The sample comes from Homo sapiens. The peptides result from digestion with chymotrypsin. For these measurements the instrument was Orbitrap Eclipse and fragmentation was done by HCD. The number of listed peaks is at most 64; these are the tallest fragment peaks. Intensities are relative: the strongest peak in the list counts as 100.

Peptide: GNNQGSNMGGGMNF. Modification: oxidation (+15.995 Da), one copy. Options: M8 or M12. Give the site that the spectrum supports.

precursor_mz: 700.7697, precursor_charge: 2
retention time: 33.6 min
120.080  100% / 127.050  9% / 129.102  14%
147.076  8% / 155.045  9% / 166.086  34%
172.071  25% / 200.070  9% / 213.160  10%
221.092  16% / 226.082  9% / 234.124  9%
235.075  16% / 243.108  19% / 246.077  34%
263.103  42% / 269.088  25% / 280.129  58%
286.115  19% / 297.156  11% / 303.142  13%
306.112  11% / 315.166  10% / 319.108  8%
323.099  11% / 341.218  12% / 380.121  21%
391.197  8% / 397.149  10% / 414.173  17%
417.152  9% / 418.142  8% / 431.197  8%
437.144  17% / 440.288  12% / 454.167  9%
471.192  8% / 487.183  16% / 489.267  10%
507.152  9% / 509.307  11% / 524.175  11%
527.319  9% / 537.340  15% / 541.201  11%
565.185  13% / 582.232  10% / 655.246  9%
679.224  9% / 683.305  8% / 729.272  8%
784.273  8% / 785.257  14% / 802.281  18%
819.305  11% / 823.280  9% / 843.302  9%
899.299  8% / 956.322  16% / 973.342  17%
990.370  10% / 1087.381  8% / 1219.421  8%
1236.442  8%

The evidence from y6 at 582.232, b8 at 819.305 and b11 at 990.370 fits M8 and not M12. Localized to M8: GNNQGSNM[+15.9949]GGGMNF.

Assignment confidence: confident, 98%
Interpreted peaks: y1 at 166.086, y2 at 280.129, y6 at 582.232, y7 at 729.272, b2 at 172.071, b3 at 286.115, b4 at 414.173, b5 at 471.192, b8 at 819.305, b11 at 990.370, y2-NH3 at 263.103, b2-NH3 at 155.045, b3-NH3 at 269.088, b4-NH3 at 397.149, b5-NH3 at 454.167, b6-NH3 at 541.201, b7-NH3 at 655.246, b8-NH3 at 802.281, b11-NH3 at 973.342, NQ internal at 243.108, NM[+15.9949]G internal at 319.108, F immonium at 120.080